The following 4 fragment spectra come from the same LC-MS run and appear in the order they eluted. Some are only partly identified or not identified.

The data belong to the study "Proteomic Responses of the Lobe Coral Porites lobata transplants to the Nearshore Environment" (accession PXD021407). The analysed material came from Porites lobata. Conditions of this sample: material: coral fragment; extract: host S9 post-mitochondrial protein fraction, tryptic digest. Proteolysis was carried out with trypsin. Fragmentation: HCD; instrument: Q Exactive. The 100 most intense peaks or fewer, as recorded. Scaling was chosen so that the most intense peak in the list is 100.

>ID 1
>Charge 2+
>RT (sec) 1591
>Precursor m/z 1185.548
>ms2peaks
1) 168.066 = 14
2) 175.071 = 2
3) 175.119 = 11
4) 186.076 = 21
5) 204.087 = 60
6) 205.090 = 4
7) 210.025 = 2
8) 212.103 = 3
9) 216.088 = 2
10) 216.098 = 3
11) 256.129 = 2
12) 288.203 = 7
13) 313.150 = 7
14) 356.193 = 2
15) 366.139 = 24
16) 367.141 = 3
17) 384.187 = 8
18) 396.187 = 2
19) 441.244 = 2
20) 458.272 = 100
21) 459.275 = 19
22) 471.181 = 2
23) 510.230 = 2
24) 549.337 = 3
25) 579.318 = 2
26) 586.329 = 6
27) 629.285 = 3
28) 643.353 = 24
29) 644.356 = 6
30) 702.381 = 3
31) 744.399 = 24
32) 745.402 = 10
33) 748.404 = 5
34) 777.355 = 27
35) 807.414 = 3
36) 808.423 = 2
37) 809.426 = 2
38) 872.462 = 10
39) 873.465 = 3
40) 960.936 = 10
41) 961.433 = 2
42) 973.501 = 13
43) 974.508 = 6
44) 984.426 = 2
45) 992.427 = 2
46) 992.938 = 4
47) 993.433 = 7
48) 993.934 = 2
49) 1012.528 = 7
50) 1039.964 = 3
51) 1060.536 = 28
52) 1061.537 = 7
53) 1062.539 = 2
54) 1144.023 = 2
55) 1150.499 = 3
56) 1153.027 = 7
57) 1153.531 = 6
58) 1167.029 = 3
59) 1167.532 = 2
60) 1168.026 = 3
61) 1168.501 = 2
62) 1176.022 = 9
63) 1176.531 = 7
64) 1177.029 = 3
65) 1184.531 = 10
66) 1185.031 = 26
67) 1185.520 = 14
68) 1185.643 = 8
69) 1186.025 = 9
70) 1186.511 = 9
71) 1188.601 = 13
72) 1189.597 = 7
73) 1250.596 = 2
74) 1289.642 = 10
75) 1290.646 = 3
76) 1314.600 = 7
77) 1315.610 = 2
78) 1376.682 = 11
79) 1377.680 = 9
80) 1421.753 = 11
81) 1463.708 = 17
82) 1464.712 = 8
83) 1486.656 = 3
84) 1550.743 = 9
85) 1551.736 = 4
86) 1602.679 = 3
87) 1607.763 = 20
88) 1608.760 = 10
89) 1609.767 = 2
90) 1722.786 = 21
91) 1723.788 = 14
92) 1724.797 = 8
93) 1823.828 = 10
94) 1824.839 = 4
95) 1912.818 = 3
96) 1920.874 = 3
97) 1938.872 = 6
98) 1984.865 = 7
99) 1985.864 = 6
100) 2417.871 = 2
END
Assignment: SSVGTNTN[Deamidated]GSSSTQSTQTGQPSVR via the M+1 peak (prob. 0.90)
Fragment annotation: 175.071 is b(2) | 175.119 is y(1) | 216.098 is int. TN | 256.129 is b(3)-H2O | 313.150 is b(4)-H2O | 384.187 is int. TGQP | 441.244 is y(4)-NH3 | 458.272 is y(4) | 459.275 is y(4) 13C | 586.329 is y(5) | 629.285 is b(7)-H2O | 643.353 is y(6) | 644.356 is y(6) 13C | 744.399 is y(7) | 745.402 is y(7) 13C | 872.462 is y(8) | 873.465 is y(8) 13C | 960.936 is y(19)-NH3++ | 961.433 is y(19)-NH3++ 13C | 973.501 is y(9) | 974.508 is y(9) 13C | 1039.964 is y(21)-NH3++ | 1060.536 is y(10) | 1061.537 is y(10) 13C | 1062.539 is y(10) 13C2 | 1188.601 is y(11) | 1189.597 is y(11) 13C | 1289.642 is y(12) | 1290.646 is y(12) 13C | 1376.682 is y(13) | 1377.680 is y(13) 13C | 1463.708 is y(14) | 1464.712 is y(14) 13C | 1550.743 is y(15) | 1551.736 is y(15) 13C | 1607.763 is y(16) | 1608.760 is y(16) 13C | 1609.767 is y(16) 13C2 | 1722.786 is y(17) | 1723.788 is y(17) 13C | 1724.797 is y(17) 13C2 | 1823.828 is y(18) | 1824.839 is y(18) 13C

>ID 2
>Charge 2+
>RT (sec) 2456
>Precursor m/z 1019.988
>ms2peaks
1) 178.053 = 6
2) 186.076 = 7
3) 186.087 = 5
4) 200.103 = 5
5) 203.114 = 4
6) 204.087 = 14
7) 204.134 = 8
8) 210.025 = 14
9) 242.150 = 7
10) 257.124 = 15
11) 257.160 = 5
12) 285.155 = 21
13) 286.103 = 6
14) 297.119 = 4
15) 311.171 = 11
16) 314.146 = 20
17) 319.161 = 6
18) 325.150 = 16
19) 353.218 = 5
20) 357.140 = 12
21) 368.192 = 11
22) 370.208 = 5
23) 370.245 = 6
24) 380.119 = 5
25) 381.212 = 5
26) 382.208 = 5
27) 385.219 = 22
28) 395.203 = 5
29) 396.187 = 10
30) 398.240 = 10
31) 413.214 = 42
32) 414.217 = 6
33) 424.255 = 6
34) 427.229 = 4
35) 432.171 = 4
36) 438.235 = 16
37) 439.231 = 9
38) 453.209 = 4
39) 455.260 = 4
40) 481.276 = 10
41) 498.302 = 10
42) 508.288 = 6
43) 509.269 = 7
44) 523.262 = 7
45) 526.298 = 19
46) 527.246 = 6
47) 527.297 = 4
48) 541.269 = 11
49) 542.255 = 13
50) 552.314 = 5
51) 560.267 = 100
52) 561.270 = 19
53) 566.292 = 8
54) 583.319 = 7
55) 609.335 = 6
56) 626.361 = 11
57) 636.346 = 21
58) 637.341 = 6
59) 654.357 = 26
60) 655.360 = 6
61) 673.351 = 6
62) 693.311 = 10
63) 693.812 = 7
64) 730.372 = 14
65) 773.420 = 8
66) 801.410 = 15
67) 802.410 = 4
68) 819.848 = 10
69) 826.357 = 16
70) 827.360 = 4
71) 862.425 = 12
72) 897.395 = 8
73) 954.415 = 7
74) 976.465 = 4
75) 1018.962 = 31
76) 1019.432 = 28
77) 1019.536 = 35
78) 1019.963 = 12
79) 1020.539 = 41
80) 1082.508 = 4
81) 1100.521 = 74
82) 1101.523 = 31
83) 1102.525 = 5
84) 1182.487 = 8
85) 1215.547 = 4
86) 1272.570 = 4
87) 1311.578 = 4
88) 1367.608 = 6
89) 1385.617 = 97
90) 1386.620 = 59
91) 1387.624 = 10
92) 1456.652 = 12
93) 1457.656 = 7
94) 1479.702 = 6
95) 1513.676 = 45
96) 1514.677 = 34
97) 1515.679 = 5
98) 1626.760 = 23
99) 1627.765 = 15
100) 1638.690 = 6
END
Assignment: GAQGVIGAP[Oxidation]GDP[Oxidation]GEAGLP[Oxidation]GADGK (prob. 0.75)
Fragment annotation: 186.087 is int. QG | 200.103 is int. AQ | 204.134 is y(2) | 242.150 is int. IGA | 257.124 is b(3) | 285.155 is int. QGV | 286.103 is int. P[Oxidation]GD | 297.119 is b(4)-NH3 | 314.146 is b(4) | 319.161 is y(3) | 357.140 is int. AP[Oxidation]GD | 385.219 is a(5) | 395.203 is b(5)-H2O | 396.187 is b(5)-NH3 | 398.240 is int. QGVI | 413.214 is b(5) | 414.217 is b(5) 13C | 498.302 is a(6) | 508.288 is b(6)-H2O | 509.269 is b(6)-NH3 | 526.298 is b(6) | 527.297 is b(6) 13C | 542.255 is y(6)-H2O | 560.267 is y(6) | 561.270 is y(6) 13C | 566.292 is b(7)-NH3 | 583.319 is b(7) | 626.361 is a(8) | 636.346 is b(8)-H2O | 654.357 is b(8) | 655.360 is b(8) 13C | 673.351 is y(7) | 693.311 is y(15)++ | 693.812 is y(15)++ 13C | 730.372 is y(8) | 801.410 is y(9) | 802.410 is y(9) 13C | 1082.508 is y(12)-H2O | 1100.521 is y(12) | 1101.523 is y(12) 13C | 1102.525 is y(12) 13C2 | 1215.547 is y(13) | 1272.570 is y(14) | 1367.608 is y(15)-H2O | 1385.617 is y(15) | 1386.620 is y(15) 13C | 1387.624 is y(15) 13C2 | 1456.652 is y(16) | 1457.656 is y(16) 13C | 1479.702 is b(17) | 1513.676 is y(17) | 1514.677 is y(17) 13C | 1515.679 is y(17) 13C2 | 1626.760 is y(18) | 1627.765 is y(18) 13C

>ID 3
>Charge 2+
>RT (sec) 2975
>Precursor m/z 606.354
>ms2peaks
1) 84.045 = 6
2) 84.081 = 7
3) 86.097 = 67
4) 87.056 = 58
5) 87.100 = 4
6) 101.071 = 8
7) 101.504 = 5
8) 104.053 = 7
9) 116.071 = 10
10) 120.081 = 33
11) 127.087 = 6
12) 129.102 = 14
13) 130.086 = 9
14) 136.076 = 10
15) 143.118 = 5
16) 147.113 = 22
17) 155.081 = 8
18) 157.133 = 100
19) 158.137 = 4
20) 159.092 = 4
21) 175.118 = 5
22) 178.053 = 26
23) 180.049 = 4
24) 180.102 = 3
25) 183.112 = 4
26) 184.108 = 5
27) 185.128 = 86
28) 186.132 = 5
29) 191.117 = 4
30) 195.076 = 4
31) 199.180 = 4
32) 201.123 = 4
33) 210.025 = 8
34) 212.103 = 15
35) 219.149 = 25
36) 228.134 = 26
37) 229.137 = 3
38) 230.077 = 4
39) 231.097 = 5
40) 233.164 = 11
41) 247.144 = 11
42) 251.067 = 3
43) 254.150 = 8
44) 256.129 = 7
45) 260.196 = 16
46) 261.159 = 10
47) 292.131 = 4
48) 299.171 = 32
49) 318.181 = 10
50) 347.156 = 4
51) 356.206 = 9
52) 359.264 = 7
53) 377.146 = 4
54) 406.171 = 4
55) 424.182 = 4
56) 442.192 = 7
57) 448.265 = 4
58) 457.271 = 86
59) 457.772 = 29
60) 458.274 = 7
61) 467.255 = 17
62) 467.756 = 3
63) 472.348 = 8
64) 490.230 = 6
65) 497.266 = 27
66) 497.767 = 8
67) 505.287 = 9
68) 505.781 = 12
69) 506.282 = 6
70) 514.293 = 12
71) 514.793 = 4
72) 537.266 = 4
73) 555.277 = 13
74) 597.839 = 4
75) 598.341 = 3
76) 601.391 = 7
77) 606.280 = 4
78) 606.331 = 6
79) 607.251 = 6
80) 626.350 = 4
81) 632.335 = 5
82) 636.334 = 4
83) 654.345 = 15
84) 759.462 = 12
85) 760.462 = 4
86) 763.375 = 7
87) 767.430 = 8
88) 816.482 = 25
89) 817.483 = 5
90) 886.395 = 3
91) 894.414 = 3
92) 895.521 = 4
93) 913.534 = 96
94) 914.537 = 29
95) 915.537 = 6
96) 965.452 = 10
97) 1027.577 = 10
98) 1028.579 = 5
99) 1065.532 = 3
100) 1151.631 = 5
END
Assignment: ALNPGGTEIVLK (prob. 0.99)
Fragment annotation: 84.045 is imm(E-H2O) | 84.081 is imm(K-NH3) | 86.097 is imm(L/I) | 87.056 is imm(N) | 87.100 is imm(L/I) 13C | 127.087 is int. PG-CO | 129.102 is y(1)-H2O | 130.086 is y(1)-NH3 | 147.113 is y(1) | 155.081 is int. PG | 157.133 is a(2) | 158.137 is a(2) 13C | 184.108 is int. NP-CO | 185.128 is b(2) | 186.132 is b(2) 13C | 212.103 is int. NP | 228.134 is int. LN | 229.137 is int. LN 13C | 231.097 is int. TE | 260.196 is y(2) | 299.171 is b(3) | 359.264 is y(3) | 442.192 is int. PGGTE | 448.265 is y(9)-H2O++ | 457.271 is y(9)++ | 457.772 is y(9)++ 13C | 458.274 is y(9)++ 13C2 | 472.348 is y(4) | 505.287 is y(10)-H2O++ | 505.781 is y(10)-NH3++ | 506.282 is y(10)-NH3++ 13C | 514.293 is y(10)++ | 514.793 is y(10)++ 13C | 555.277 is int. PGGTEI | 597.839 is p-NH3++ | 598.341 is p-NH3++ 13C | 601.391 is y(5) | 759.462 is y(7) | 760.462 is y(7) 13C | 816.482 is y(8) | 817.483 is y(8) 13C | 895.521 is y(9)-H2O | 913.534 is y(9) | 914.537 is y(9) 13C | 915.537 is y(9) 13C2 | 1027.577 is y(10) | 1028.579 is y(10) 13C

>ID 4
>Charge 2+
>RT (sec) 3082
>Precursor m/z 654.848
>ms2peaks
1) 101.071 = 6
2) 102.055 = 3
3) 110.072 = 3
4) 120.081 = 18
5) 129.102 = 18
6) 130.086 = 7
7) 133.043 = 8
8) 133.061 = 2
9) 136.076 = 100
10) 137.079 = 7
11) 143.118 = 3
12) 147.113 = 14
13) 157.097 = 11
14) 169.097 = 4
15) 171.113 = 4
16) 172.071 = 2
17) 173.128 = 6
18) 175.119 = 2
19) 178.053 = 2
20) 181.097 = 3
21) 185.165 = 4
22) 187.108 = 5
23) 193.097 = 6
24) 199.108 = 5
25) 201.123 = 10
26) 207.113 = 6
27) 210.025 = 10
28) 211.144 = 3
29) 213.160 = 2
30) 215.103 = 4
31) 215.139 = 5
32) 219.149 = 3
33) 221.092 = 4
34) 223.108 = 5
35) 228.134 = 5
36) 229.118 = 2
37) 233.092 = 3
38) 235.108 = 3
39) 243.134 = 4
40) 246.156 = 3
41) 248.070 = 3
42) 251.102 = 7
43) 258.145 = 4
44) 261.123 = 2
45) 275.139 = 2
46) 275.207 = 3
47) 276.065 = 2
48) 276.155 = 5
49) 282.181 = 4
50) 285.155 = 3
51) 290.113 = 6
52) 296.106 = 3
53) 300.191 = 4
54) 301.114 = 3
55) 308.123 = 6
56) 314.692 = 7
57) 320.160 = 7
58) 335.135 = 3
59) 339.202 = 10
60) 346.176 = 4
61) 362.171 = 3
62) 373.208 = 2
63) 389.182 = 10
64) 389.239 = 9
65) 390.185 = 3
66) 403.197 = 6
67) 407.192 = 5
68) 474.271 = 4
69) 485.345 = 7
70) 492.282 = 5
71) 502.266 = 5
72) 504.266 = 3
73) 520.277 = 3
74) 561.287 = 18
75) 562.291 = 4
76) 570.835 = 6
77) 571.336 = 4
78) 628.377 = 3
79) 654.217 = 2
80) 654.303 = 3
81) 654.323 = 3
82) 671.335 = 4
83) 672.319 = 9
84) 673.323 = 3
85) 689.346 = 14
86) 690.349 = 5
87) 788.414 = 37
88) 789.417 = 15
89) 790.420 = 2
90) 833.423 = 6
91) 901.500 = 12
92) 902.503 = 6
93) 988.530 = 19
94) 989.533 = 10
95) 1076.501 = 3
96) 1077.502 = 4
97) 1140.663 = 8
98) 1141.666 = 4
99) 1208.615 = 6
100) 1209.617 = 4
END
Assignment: VGYSIVQGDLEK via the M+1 peak (prob. 0.99)
Fragment annotation: 101.071 is imm(Q) | 102.055 is imm(E) | 129.102 is a(2) | 130.086 is y(1)-NH3 | 136.076 is imm(Y) | 137.079 is imm(Y) 13C | 147.113 is y(1) | 157.097 is b(2) | 173.128 is int. SI-CO | 185.165 is int. IV-CO | 193.097 is int. GY-CO | 201.123 is int. SI | 213.160 is int. IV | 215.139 is int. LE-CO | 221.092 is int. GY | 223.108 is int. YS-CO | 228.134 is int. VQ | 229.118 is int. DL | 233.092 is int. YS-H2O | 243.134 is int. LE | 251.102 is int. YS | 258.145 is y(2)-H2O | 276.155 is y(2) | 282.181 is int. SIV-H2O | 285.155 is int. VQG | 290.113 is int. GYS-H2O | 300.191 is int. SIV | 301.114 is int. QGD | 308.123 is int. GYS | 320.160 is b(3) | 389.182 is b(4)-H2O | 389.239 is y(3) | 390.185 is b(4)-H2O 13C | 407.192 is b(4) | 492.282 is a(5) | 502.266 is b(5)-H2O | 504.266 is y(4) | 520.277 is b(5) | 561.287 is y(5) | 562.291 is y(5) 13C | 671.335 is y(6)-H2O | 672.319 is y(6)-NH3 | 673.323 is y(6)-NH3 13C | 689.346 is y(6) | 690.349 is y(6) 13C | 788.414 is y(7) | 789.417 is y(7) 13C | 790.420 is y(7) 13C2 | 901.500 is y(8) | 902.503 is y(8) 13C | 988.530 is y(9) | 989.533 is y(9) 13C | 1208.615 is y(11) | 1209.617 is y(11) 13C